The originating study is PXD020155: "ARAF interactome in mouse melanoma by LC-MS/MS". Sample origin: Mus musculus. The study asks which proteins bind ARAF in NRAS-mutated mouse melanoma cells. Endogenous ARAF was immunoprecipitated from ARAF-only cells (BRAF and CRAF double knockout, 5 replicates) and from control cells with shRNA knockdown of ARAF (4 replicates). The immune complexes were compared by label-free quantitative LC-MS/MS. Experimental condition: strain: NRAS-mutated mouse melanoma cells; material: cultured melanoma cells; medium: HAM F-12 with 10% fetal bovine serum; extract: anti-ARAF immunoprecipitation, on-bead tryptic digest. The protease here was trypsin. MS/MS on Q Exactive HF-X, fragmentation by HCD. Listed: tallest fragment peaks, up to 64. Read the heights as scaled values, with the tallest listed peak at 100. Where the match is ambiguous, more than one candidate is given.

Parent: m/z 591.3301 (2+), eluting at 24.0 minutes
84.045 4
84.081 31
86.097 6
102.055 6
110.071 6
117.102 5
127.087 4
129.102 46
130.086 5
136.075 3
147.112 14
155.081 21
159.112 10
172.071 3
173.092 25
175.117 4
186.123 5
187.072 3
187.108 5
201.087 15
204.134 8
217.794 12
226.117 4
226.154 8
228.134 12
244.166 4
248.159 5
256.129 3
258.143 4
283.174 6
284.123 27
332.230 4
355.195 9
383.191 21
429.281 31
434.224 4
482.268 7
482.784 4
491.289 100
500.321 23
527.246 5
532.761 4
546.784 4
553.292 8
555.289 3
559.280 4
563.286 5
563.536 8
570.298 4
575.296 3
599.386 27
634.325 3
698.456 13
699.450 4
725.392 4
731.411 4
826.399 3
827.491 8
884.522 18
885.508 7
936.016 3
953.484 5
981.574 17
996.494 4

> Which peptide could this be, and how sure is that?
AEPGEVVAPKGK 99%

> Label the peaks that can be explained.
147.112 [y1]; 204.134 [y2]; 332.230 [y3]; 429.281 [y4]; 500.321 [y5]; 599.386 [y6]; 698.456 [y7]; 827.491 [y8]; 884.522 [y9]; 981.574 [y10]; 491.289 [y10²⁺]; 201.087 [b2]; 129.102 [y1-H2O]; 130.086 [y1-NH3]; 186.123 [y2-H2O]; 187.108 [y2-NH3]; 173.092 [a2]; 127.087 [internal PG-CO]; 155.081 [internal PG]; 187.072 [internal GE]; 226.154 [internal PK]; 283.174 [internal PKG]; 284.123 [internal EPG]; 383.191 [internal PGEV]; 84.045 [E-H2O immonium]; 84.081 [K-NH3 immonium]; 102.055 [E immonium]

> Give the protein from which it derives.
Poly [ADP-ribose] polymerase (Parp1, Q921K2), residues 488 to 499.

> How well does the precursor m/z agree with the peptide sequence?
Calc. m/z 591.3299, error +0.4 ppm.

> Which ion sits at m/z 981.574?
The annotation at m/z 981.574 is y10, which stands for the last 10 residues (PGEVVAPKGK), charge 1+.